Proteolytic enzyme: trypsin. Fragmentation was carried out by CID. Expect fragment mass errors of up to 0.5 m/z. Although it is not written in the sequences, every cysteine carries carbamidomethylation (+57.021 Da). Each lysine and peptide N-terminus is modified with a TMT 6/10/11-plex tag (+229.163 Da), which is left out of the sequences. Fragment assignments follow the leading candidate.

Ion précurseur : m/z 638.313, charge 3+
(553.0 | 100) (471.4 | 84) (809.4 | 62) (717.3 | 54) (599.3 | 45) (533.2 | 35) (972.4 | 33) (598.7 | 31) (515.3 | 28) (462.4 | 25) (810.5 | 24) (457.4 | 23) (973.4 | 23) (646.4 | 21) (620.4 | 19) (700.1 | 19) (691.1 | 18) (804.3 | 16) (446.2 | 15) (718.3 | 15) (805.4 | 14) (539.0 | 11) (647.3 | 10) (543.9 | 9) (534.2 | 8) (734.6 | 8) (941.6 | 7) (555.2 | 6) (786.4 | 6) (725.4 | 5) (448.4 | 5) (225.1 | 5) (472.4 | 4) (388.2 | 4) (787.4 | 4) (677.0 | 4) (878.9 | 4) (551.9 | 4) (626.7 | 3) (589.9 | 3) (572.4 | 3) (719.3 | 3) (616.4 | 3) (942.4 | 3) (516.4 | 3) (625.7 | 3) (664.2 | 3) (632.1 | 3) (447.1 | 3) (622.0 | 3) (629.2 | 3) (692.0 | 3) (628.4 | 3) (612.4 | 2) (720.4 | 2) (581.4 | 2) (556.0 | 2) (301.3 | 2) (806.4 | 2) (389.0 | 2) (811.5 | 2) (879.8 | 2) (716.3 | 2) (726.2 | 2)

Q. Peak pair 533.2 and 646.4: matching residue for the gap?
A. Gap of 113.2 observed, consistent with residue mass 113.1 for leucine or isoleucine (L/I).

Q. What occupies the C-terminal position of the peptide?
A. That is arginine (R).

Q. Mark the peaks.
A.
mz,ion
446.2,y4
447.1,y4 13C
462.4,b7-H2O²⁺
471.4,b7²⁺
515.3,b3
516.4,b3 13C
533.2,y5
534.2,y5 13C
543.9,b8-H2O²⁺
553.0,b8²⁺
555.2,y9²⁺
598.7,y10²⁺
628.4,y6-H2O
646.4,y6
647.3,y6 13C
700.1,y12²⁺
717.3,b5
718.3,b5 13C
804.3,b6
809.4,y7
810.5,y7 13C
972.4,y8
973.4,y8 13C

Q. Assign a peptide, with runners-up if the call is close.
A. LGDSDSHYYISPSSR
Confidence: confident